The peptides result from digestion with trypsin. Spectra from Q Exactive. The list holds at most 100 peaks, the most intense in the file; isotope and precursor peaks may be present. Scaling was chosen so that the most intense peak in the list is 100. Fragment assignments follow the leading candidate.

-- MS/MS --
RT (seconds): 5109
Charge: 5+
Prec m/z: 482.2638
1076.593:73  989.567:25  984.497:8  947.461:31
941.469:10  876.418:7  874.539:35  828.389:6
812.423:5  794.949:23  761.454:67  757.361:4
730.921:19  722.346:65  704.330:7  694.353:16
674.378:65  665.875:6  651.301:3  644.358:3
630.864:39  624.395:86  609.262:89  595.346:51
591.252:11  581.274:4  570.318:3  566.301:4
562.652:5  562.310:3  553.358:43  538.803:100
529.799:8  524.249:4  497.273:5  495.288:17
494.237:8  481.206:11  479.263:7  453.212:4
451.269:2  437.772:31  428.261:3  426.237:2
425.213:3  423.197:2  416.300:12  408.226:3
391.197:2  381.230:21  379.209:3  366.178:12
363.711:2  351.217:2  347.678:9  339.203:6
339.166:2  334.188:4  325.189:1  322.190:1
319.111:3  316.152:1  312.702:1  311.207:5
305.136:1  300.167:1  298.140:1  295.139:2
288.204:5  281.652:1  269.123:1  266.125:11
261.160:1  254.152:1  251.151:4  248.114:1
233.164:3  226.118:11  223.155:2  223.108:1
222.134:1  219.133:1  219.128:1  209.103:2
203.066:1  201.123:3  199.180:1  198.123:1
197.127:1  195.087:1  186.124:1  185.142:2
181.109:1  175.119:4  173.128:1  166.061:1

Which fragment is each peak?
y1 +R = 175.119, y2 +L = 288.204, y3 +K = 416.300, y4 +H = 553.358, y5 +A = 624.395, y5²⁺ = 312.702, y6 +H = 761.454, y6²⁺ = 381.230, y7 +L = 874.539, y7²⁺ = 437.772, y8 +D = 989.567, y8²⁺ = 495.288, y9 +S = 1076.593, y9²⁺ = 538.803, y10²⁺ +L = 595.346, y11²⁺ +A = 630.864, y12²⁺ +S = 674.378, y13²⁺ +L = 730.921, y15²⁺ +GA = 794.949, y16³⁺ +P = 562.652, b3 +AGH = 266.125, b4 +L = 379.209, b5 +D = 494.237, b6 +D = 609.262, b6²⁺ = 305.136, b7 +L = 722.346, b9 +PG = 876.418, b10 +A = 947.461, y9-H2O²⁺ = 529.799, b3-H2O = 248.114, b6-H2O = 591.252, b7-H2O = 704.330, a4 = 351.217, a7 = 694.353, internal LS-CO = 173.128, internal HA-CO = 181.109, internal GH = 195.087, internal LS = 201.123, internal SD = 203.066, internal HA = 209.103, internal HL-CO = 223.155, internal PGA = 226.118, internal HL = 251.151, internal LSD-H2O = 298.140, internal LSD = 316.152, internal LHA = 322.190, internal LPGA = 339.203, internal HLD = 366.178, internal GHLD = 423.197, internal PGALS = 426.237, internal SDLH = 453.212, internal HLDD = 481.206, internal PGALSA = 497.273

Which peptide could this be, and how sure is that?
AGHLDDLPGALSALSDLHAHKLR
Estimated probability: 99%

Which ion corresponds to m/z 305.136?
The annotation at m/z 305.136 is b6²⁺, which stands for the first 6 residues (AGHLDD), charge 2+.

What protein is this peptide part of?
Hemoglobin subunit alpha (Hba, P01942), residues 71 to 93; number of other genes with the same peptide: 7.

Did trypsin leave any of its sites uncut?
The missed-cleavage count is 1, with no cut after K21.

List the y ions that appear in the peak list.
y1, y2, y3, y4, y5, y6, y7, y8, y9, y10, y11, y12, y13, y15 and y16.